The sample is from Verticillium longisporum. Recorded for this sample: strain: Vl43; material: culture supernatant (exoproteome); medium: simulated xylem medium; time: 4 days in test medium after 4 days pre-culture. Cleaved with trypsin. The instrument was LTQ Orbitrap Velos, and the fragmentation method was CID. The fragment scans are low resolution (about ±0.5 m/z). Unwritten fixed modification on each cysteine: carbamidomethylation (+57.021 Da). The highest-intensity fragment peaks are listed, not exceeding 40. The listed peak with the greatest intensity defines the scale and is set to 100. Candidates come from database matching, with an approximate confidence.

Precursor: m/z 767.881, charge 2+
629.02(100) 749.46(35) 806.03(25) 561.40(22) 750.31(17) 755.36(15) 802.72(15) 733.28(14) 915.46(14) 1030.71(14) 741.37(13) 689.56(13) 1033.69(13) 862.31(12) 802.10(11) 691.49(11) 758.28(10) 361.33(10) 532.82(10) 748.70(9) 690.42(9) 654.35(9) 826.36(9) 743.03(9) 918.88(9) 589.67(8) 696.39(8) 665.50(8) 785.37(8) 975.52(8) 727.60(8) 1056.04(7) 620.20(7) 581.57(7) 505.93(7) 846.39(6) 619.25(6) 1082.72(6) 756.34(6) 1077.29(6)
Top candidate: YDPEDLLQSLWR
Assignment confidence: 0.99
Could also be: none
Monoisotopic mass: 1533.7464 Da; Order not shown by the fragments: Y1-D2, P3-E4, S9-L10, W11-R12
Fragment ions:
629.02(100)[y10^2+] 749.46(35)[n/a] 806.03(25)[n/a] 561.40(22)[y4] 750.31(17)[n/a] 755.36(15)[n/a] 802.72(15)[y6] 733.28(14)[b6] 915.46(14)[y7] 1030.71(14)[y8] 741.37(13)[n/a] 689.56(13)[y5] 1033.69(13)[n/a] 862.31(12)[n/a] 802.10(11)[n/a] 691.49(11)[n/a] 758.28(10)[n/a] 361.33(10)[y2] 532.82(10)[n/a] 748.70(9)[n/a] 690.42(9)[n/a] 654.35(9)[n/a] 826.36(9)[n/a] 743.03(9)[n/a] 918.88(9)[n/a] 589.67(8)[n/a] 696.39(8)[n/a] 665.50(8)[n/a] 785.37(8)[n/a] 975.52(8)[n/a] 727.60(8)[n/a] 1056.04(7)[n/a] 620.20(7)[n/a] 581.57(7)[n/a] 505.93(7)[n/a] 846.39(6)[b7] 619.25(6)[n/a] 1082.72(6)[n/a] 756.34(6)[n/a] 1077.29(6)[n/a]